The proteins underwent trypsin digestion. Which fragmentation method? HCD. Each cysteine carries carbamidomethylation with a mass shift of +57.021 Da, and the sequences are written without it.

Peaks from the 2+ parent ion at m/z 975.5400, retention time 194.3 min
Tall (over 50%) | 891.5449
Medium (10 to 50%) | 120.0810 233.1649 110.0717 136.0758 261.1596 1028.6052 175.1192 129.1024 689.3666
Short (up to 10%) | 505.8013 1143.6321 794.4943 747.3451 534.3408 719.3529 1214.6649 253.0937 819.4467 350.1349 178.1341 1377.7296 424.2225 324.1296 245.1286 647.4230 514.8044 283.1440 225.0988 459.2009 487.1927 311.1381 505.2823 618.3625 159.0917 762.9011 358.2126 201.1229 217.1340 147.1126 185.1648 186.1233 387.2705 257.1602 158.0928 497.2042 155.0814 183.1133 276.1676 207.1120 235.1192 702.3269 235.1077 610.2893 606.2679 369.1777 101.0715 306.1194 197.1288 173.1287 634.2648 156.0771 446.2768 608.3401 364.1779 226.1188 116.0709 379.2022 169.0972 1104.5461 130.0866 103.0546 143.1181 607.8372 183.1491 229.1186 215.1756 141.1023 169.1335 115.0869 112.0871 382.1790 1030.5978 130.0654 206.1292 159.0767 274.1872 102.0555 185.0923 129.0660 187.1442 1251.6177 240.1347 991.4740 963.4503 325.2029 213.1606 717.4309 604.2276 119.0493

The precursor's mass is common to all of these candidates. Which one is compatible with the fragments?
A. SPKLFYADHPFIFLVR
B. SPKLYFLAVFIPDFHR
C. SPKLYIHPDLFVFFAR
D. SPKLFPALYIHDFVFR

(A)
Compare the matched b and y ions: 17 for A, 6 for B, 4 for C and 6 for D.

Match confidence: very strong, 99%
Matched peaks: 110.0717 = imm(H), 112.0871 = imm(R-NH3), 120.0810 = imm(F), 136.0758 = imm(Y), 158.0928 = y1-NH3, 175.1192 = y1, 185.0923 = b2, 185.1648 = int. LV-CO, 207.1120 = int. YA-CO, 213.1606 = int. LV, 217.1340 = int. PF-CO, 225.0988 = int. DH-CO, 233.1649 = int. LF-CO, 235.1077 = int. YA, 235.1192 = int. HP, 245.1286 = int. PF, 253.0937 = int. DH, 257.1602 = y2-NH3, 261.1596 = int. LF, 274.1872 = y2, 283.1440 = int. FY-CO, 311.1381 = int. FY, 324.1296 = int. ADH, 350.1349 = int. YAD, 358.2126 = int. PFI, 382.1790 = int. FYA, 387.2705 = y3, 424.2225 = int. LFY, 487.1927 = int. YADH, 497.2042 = int. FYAD, 505.2823 = int. PFIF, 514.8044 = y8 2+, 534.3408 = y4, 607.8372 = y10 2+, 608.3401 = y10 2+ iso1, 618.3625 = int. PFIFL, 647.4230 = y5, 689.3666 = y11 2+, 717.4309 = int. PFIFLV, 762.9011 = y12 2+, 794.4943 = y6, 819.4467 = y13 2+, 891.5449 = y7, 1028.6052 = y8, 1143.6321 = y9, 1214.6649 = y10, 1377.7296 = y11